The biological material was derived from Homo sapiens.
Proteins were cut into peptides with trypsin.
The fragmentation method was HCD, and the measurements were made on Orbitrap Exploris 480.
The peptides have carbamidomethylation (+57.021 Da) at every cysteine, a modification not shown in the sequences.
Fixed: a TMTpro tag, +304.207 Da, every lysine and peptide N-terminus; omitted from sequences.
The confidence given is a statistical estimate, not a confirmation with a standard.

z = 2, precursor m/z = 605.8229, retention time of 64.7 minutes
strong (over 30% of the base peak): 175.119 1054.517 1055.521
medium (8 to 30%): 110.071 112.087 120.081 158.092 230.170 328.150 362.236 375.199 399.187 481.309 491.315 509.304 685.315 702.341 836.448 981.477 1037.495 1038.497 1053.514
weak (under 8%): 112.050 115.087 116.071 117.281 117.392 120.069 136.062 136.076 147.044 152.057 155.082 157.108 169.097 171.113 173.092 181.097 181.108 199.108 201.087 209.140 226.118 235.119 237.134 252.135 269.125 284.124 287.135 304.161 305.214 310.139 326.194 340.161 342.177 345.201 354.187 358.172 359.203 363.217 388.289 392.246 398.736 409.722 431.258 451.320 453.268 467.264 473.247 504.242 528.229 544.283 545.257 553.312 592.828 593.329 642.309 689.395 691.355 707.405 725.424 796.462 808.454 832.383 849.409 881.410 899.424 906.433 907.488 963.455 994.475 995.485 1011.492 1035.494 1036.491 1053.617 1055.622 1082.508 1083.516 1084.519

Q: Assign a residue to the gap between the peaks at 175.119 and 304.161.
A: The gap comes to 129.042. The residue that fits is glutamate (E), residue mass 129.043.

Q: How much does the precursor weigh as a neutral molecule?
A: The expression (m/z − 1.00728) × 2 evaluates to 1209.631 Da.

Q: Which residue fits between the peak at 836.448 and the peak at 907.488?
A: That is a gap of 71.040, so it matches alanine (A) (residue mass 71.037).

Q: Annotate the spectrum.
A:
- 175.119: y_1
- 304.161: y_2
- 375.199: y_3
- 504.242: y_4
- 702.341: y_6
- 849.409: y_7
- 362.236: b_1
- 509.304: b_2
- 707.405: b_4
- 836.448: b_5
- 907.488: b_6
- 157.108: y_1-H2O
- 158.092: y_1-NH3
- 287.135: y_2-NH3
- 358.172: y_3-NH3
- 685.315: y_6-NH3
- 832.383: y_7-NH3
- 689.395: b_4-H2O
- 481.309: a_2
- 808.454: a_5
- 310.139: int(PTE-H2O)
- 328.150: int(PTE)
- 399.187: int(PTEA)
- 528.229: int(PTEAE)
- 112.087: Imm-R-NH3
- 120.081: Imm-F
- 305.214: tag ion

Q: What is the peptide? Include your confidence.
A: GFPTEAER [99%]

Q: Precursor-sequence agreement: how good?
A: From the calculated m/z, 605.8230, an error of -0.2 ppm follows.

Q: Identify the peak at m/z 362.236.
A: m/z 362.236 corresponds to b_1, i.e. the first residue (G), charge 1+.

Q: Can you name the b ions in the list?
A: b1, b2, b4, b5 and b6.